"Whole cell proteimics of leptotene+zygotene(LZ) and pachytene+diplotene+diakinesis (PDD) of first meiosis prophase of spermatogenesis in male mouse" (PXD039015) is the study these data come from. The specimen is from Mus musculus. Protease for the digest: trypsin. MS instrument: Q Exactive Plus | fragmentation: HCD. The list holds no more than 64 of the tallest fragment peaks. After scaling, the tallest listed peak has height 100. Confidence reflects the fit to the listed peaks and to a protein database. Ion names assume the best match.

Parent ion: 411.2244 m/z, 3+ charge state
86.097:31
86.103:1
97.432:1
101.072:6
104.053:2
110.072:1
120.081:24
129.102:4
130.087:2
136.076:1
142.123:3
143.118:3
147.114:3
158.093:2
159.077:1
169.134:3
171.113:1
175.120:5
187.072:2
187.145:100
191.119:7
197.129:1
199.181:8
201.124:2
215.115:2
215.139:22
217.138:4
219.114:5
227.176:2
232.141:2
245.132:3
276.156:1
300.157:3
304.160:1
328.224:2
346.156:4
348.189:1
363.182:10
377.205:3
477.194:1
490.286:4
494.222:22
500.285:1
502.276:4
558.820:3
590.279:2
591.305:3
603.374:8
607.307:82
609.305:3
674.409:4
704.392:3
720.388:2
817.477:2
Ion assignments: y1 +R (175.12), y6 (704.39), y7 +L (817.48), b2 +GE (187.07), b3 +L (300.16), y1-NH3 (158.09), a2 (159.08), L/I immonium (86.10)
First choice: GELDLSLTDLR
Estimated probability: 0.90
PTMs: none
Chemical formula: C52H90N14O20
Explained intensity: 11%
Bond coverage: 5 of 10
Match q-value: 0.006
Source protein: Transmembrane protein 200C (Tmem200c, J3QK46)
Position in protein: 432-442
Neutral mass: 1230.651 Da
Residues whose order the peaks leave open: G1-E2, S6-L10